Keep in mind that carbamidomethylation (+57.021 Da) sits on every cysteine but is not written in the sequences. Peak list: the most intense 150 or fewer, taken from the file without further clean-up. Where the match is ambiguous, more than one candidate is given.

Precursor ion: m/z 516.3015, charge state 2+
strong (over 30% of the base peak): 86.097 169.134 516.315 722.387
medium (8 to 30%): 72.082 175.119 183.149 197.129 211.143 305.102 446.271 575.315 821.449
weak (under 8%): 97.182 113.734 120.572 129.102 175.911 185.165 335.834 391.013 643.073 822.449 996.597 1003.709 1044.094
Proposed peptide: LPVFEAISR
Certainty: 0.99
Alternative assignments: n/a
Modifications: none; Precursor mass error: +7.1 ppm; Bonds covered: 5 of 8; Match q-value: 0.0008; Source protein: Uncharacterized protein (SMACR_05001, A0A8S9A415); Position in protein: 50-58; Taxon: Sordaria macrospora; Order not shown by the fragments: L1-P2, A6-S8
Ion assignments: [(72.082, "V immonium"), (86.097, "L/I immonium"), (169.134, "internal-PV-28"), (175.119, "y1"), (183.149, "a2"), (197.129, "internal-PV"), (211.143, "b2"), (446.271, "y4"), (575.315, "y5"), (722.387, "y6"), (821.449, "y7"), (822.449, "y7+i")]

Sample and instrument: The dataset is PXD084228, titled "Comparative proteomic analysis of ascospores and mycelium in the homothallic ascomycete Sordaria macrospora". The sample comes from Sordaria macrospora. Mycelium (liquid SWG, 4 days) or ascospores (solid SWG, 9-12 days) ground in liquid nitrogen, lysed; 12% SDS-PAGE lanes cut into 6 slices, in-gel digestion, C18 STAGE tips; nanoLC C18 on Q Exactive HF, data-dependent top-10 HCD. Experimental condition: genotype: wild type; medium: SWG medium. Digestion of the proteins employed trypsin. Fragmentation was carried out by HCD, with Q Exactive HF as the instrument.